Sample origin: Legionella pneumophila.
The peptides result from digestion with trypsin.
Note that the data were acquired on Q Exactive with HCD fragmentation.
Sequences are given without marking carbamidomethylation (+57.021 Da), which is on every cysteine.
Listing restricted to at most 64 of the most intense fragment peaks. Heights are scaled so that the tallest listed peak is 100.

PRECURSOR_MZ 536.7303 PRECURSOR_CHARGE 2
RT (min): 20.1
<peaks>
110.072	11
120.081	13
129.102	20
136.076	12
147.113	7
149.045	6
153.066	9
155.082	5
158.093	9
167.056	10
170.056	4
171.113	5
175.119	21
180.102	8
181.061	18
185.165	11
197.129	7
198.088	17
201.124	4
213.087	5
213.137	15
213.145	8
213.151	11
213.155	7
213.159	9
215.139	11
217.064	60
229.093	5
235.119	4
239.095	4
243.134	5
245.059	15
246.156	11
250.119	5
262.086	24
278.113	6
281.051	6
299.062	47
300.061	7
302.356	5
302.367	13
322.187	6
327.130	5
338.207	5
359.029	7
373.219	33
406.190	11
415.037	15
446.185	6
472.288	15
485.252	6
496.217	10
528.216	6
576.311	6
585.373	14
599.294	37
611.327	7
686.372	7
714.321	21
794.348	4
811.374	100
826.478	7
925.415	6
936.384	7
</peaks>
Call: M(ox)NPDNYFR (99%)
PTMs: oxidation on M1
Molecular formula: C46H65N13O15S
Theoretical neutral mass: 1071.4444 Da
Backbone bonds with an ion: 7 of 7
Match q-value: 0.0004
Cleavage: one end was not made by the enzyme
Residues whose order the peaks leave open: none
Assigned peaks: 120.081 immonium F, 136.076 immonium Y, 158.093 y1-NH3, 175.119 y1, 198.088 b2-CH4SO, 245.059 b2-NH3, 262.086 b2, 322.187 y2, 327.130 int(NPD), 406.190 y6^2, 485.252 y3, 528.216 parent-NH3^2, 599.294 y4, 714.321 y5, 794.348 y6-NH3, 811.374 y6, 925.415 y7